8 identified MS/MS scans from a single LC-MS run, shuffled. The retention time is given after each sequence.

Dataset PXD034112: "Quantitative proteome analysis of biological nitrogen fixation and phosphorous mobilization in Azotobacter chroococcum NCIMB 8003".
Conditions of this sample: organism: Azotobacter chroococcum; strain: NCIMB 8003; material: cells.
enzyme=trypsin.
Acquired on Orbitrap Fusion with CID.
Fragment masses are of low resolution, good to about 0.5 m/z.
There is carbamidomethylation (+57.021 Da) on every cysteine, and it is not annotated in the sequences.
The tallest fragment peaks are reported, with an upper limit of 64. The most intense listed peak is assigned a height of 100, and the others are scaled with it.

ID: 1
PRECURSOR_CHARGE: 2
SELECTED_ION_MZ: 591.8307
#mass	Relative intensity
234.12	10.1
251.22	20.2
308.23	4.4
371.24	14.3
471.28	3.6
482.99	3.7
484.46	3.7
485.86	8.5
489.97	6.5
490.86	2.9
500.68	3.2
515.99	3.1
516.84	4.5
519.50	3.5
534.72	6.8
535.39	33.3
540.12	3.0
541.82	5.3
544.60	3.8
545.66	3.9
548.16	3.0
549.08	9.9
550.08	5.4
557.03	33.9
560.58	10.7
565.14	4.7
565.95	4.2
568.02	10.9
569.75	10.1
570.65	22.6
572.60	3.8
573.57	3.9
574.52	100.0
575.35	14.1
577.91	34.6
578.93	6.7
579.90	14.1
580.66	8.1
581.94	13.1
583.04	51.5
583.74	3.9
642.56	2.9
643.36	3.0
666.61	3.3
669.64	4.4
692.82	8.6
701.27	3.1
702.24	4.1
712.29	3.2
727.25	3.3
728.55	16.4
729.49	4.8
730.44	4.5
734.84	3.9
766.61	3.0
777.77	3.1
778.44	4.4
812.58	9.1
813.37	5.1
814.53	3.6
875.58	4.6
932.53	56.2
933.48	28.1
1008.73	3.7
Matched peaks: y3 371.24, y4 484.46, y7 875.58, y8 932.53, y9^2 535.39, b2 251.22, b3 308.23, b4 471.28, b7 812.58, b9 1008.73, precursor-18^2 583.04, y8 M+1 933.48
Interpretation: LHGYNNLPVR - firm
Eluted at 32.9 min

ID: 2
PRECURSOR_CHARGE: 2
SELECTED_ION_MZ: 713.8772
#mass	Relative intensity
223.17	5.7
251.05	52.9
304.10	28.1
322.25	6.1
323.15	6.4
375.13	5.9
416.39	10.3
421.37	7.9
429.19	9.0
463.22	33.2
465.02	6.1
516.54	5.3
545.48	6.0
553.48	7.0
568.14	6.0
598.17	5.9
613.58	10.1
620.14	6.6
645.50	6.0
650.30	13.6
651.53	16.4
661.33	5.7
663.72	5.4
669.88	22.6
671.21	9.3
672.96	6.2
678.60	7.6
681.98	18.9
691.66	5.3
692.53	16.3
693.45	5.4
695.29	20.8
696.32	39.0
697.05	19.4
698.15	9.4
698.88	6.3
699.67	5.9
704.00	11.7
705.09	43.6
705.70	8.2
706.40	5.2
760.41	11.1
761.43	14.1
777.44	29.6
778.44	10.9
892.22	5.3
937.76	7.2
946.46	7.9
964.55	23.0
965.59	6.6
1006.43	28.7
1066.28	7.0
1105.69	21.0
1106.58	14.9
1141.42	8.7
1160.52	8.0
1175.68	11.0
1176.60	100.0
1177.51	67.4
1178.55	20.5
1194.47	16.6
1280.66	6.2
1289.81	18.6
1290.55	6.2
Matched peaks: y4 463.22, y7 777.44, y9 1006.43, y10 1105.69, y10^2 553.48, y11 1176.60, y12 1289.81, y12^2 645.50, b2 251.05, b3 322.25, b4 421.37, b6 650.30, b7 778.44, b9 964.55, b12 1280.66, b3-18 304.10, b7-17 761.43, b9-18 946.46, b11-18 1175.68, a2 223.17, b7-18 or y7-17 760.41, precursor-18^2 705.09, b9 M+1 965.59, y10 M+1 1106.58, y11 M+1 1177.51
Interpretation: HLAVNDQSVTQSK - firm
Eluted at 26.0 min

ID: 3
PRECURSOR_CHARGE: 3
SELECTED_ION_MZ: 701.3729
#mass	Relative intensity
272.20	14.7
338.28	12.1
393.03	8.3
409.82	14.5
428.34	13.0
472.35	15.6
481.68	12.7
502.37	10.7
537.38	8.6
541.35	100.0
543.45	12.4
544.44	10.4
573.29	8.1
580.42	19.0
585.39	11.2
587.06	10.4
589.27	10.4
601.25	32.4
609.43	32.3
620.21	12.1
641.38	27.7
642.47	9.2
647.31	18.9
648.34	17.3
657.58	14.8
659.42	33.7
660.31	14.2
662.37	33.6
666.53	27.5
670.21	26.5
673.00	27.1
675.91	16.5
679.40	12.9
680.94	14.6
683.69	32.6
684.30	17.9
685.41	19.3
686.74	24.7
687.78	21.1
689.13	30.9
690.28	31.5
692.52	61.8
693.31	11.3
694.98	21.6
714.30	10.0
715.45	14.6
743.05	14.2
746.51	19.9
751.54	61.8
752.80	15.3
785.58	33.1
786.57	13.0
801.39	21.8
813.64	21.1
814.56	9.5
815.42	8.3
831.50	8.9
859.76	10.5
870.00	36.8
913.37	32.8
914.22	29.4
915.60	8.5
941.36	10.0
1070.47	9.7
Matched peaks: y2 272.20, y5 662.37, y12^2 659.42, y13^2 694.98, y14^2 751.54, y17^2 913.37, y17^3 609.43, b4 502.37, b5 601.25, b6 714.30, b7 785.58, b16^2 859.76, b7 M+1 786.57
Interpretation: NYSHVLAPASTNGKNYLPR - firm
Eluted at 39.6 min

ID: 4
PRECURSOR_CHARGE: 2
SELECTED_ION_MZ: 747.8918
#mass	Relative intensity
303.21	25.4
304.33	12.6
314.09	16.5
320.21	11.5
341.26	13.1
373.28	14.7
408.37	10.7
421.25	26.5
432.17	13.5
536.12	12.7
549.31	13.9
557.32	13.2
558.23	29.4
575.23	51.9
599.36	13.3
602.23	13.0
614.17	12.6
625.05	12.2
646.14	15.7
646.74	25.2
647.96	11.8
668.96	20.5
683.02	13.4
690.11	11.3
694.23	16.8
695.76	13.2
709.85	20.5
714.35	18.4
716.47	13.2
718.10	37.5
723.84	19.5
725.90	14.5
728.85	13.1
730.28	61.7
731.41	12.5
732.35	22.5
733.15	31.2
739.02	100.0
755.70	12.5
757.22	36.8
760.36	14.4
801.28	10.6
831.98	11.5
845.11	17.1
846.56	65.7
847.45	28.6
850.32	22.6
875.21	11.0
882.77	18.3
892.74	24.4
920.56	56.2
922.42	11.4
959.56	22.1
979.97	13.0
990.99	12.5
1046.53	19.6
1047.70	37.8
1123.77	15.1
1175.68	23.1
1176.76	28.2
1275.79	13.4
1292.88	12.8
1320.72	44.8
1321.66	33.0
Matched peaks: y5 575.23, y8 846.56, y9 959.56, y10 1046.53, y11 1175.68, b2 320.21, b8 920.56, b12 1320.72, y3-18 373.28, y5-18 557.32, b2-17 303.21, b3-17 432.17, a3 421.25, precursor-18^2 739.02, y8 M+1 847.45, b12 M+1 1321.66
Interpretation: YRESLSIAPSSER - firm
Eluted at 34.9 min

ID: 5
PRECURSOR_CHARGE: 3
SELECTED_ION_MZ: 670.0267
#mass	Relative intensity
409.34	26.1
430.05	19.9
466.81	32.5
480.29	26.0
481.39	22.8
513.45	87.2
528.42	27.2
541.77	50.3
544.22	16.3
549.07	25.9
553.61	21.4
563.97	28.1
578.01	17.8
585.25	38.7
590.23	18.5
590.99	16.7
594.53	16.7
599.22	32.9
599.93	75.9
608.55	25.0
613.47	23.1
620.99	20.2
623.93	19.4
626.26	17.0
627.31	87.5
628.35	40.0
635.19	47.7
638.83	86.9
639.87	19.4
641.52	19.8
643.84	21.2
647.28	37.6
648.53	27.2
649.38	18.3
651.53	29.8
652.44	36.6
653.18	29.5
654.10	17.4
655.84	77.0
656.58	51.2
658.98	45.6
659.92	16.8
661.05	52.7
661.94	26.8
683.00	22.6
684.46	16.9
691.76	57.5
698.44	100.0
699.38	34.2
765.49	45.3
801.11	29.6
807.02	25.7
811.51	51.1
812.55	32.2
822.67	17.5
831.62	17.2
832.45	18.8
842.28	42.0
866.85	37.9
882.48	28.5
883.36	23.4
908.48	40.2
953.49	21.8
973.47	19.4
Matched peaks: y3 409.34, y4 480.29, y5 627.31, y6 698.44, y7 811.51, y8 882.48, y9 953.49, y17^2 866.85, b5 613.47, b6 684.46, b10^2 528.42, b13^2 655.84, b14^2 691.76, y12^2 or b12^2 599.22, y5 M+1 628.35, y6 M+1 699.38
Interpretation: LYAHKAQAGDAAIAFAYAR - firm
Eluted at 44.1 min

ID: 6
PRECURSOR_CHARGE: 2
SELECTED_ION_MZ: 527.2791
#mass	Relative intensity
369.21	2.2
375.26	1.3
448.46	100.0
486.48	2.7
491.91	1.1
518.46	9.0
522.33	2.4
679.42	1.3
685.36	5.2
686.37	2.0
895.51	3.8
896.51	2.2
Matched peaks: y3 375.26, y4 522.33, y5 685.36, y7 895.51, y7^2 448.46, b4 369.21, b6 679.42, precursor-18^2 518.46, y5 M+1 686.37, y7 M+1 896.51
Interpretation: ASPLYFAER - firm
Eluted at 49.2 min

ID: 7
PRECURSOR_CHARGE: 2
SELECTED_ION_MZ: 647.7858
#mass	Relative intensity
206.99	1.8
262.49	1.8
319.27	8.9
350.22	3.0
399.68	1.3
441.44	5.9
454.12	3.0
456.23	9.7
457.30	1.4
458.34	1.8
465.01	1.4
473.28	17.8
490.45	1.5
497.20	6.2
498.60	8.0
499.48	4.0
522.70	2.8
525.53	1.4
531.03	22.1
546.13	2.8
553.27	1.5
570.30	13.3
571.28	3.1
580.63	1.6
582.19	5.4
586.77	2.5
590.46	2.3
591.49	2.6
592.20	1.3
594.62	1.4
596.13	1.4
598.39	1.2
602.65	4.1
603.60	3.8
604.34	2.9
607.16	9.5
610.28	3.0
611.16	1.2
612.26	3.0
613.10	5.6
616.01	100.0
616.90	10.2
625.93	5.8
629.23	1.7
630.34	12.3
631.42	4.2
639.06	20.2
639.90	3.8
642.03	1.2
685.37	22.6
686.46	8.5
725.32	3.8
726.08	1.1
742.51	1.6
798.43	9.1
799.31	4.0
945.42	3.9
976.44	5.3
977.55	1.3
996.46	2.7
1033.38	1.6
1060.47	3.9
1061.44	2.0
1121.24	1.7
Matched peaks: y3 319.27, y4 456.23, y5 570.30, y6 685.37, y7 798.43, y8 945.42, y8^2 473.28, y9 1060.47, y9^2 531.03, y10^2 612.26, b3 350.22, b4 497.20, b5 610.28, b6 725.32, b8 976.44, precursor-18^2 639.06, y4 M+1 457.30, y5 M+1 571.28, b5 M+1 611.16, y6 M+1 686.46, y7 M+1 799.31, b8 M+1 977.55, y9 M+1 1061.44
Interpretation: AYDM(ox)IDNHGSR - firm
Eluted at 22.9 min

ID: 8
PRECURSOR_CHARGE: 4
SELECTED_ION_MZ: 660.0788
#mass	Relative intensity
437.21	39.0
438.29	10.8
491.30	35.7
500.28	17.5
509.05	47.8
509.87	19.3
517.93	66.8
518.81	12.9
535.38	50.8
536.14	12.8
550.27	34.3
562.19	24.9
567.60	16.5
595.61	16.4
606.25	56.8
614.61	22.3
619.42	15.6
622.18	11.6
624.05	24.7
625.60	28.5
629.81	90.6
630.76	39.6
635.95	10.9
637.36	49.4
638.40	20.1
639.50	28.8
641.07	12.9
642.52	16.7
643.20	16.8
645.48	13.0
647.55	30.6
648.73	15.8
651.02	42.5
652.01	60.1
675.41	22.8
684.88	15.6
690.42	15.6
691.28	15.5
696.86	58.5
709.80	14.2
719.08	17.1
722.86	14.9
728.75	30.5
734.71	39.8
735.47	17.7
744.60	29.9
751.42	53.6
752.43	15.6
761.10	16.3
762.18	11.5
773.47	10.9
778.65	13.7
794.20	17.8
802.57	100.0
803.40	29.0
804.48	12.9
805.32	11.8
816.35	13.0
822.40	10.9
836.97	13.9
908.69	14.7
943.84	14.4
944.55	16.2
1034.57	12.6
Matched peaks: y3 437.21, y4 550.27, y5 637.36, y6 751.42, y7 822.40, y9 1034.57, y9^2 517.93, b13^2 802.57, b13^3 535.38, b15^2 908.69, b16^3 629.81, b18^3 696.86, b19^3 734.71, y3 M+1 438.29, y5 M+1 638.40, y6 M+1 752.43
Interpretation: QGRYEIEKHVFTDPDANSLMMR - firm
Eluted at 50.3 min